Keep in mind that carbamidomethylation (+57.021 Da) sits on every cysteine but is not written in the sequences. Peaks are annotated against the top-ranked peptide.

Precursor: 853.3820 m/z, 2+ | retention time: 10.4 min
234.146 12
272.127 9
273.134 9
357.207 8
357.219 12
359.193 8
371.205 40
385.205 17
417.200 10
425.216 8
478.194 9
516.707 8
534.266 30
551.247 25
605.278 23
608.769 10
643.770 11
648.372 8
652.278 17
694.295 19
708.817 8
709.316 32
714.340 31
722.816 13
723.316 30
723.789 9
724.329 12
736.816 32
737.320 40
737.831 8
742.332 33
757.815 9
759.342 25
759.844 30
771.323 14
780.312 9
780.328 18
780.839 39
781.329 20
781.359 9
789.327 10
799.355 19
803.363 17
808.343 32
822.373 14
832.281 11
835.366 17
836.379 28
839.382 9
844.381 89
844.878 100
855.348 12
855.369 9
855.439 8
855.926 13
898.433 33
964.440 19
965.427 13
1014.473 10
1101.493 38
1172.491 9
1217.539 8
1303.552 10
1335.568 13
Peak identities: none made
Potential peptides: no confident match

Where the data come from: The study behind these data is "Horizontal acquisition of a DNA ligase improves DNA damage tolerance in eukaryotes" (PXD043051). Species of origin: Adineta vaga. Experimental condition: material: whole animal soluble protein extract. Digested with trypsin. Mass spectrometer: timsTOF Pro.